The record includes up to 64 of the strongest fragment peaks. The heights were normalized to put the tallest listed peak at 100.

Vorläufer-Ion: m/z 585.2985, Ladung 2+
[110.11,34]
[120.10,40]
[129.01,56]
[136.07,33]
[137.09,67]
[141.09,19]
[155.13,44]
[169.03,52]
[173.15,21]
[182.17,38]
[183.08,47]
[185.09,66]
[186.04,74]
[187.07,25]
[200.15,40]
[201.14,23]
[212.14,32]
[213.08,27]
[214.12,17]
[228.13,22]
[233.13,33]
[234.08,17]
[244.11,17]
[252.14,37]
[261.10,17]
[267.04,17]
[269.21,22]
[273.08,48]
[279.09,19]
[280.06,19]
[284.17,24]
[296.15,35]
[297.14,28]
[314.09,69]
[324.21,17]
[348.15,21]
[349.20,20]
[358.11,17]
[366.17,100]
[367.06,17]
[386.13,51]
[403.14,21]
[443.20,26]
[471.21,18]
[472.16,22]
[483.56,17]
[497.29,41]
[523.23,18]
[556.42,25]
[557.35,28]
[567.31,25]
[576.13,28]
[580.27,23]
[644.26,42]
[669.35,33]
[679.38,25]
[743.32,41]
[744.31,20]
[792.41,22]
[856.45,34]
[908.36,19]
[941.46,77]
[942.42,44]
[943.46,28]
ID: GQQLVM[Oxidation]MPNK[Label:13C(6)15N(2)] [good]
Formula: C42[13C]6H84N12[15N]2O15S2
Theoretical neutral mass: 1168.5824 Da
Precursor mass error: +0.0 ppm
Bond coverage: 8 of 9
Neutral mass: 1168.582 Da
Residues the ladder does not order: G1-Q2
Labelled peaks:
- 366.17: y3
- 186.04: b2
- 314.09: b3
- 137.09: y1-18
- 169.03: b2-17
- 155.13: y1
- 644.26: y5
- 743.32: y6
- 497.29: y4
- 296.15: b3-18
- 856.45: y7
- 576.13: p-18^2
- 269.21: y2
- 348.15: y3-18
- 744.31: y6 13C
- 367.06: y3 13C

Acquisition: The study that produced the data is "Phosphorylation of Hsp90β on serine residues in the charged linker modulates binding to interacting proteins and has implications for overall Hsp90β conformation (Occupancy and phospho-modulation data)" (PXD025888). The sample material stems from Homo sapiens. Instrument | Orbitrap Fusion. Low-resolution MS/MS; allow 0.5 m/z on fragment masses.